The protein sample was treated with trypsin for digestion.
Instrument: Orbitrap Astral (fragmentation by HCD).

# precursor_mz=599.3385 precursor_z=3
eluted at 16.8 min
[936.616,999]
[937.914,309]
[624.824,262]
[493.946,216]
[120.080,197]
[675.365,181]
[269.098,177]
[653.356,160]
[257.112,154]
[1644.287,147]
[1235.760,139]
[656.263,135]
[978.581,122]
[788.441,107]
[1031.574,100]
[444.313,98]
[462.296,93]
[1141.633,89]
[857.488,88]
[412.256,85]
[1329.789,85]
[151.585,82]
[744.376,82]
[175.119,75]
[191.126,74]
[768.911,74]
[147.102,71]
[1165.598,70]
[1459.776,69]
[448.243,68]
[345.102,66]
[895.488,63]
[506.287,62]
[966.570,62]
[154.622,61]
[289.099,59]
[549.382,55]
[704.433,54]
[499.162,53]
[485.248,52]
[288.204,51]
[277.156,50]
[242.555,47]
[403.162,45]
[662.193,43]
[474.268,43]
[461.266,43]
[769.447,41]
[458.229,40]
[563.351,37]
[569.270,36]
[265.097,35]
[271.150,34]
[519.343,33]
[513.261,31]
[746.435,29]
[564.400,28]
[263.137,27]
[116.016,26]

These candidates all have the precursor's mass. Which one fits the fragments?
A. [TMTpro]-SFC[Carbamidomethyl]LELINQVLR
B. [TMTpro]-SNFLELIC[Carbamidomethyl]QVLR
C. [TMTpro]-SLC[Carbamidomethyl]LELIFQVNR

B; [TMTpro]-SNFLELIC[Carbamidomethyl]QVLR.

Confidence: almost certain
Matched peaks:
imm(F) 120.080
y5 675.365
b3 653.356
y6 788.441
y1 175.119
b5 895.488
b2 506.287
y2 288.204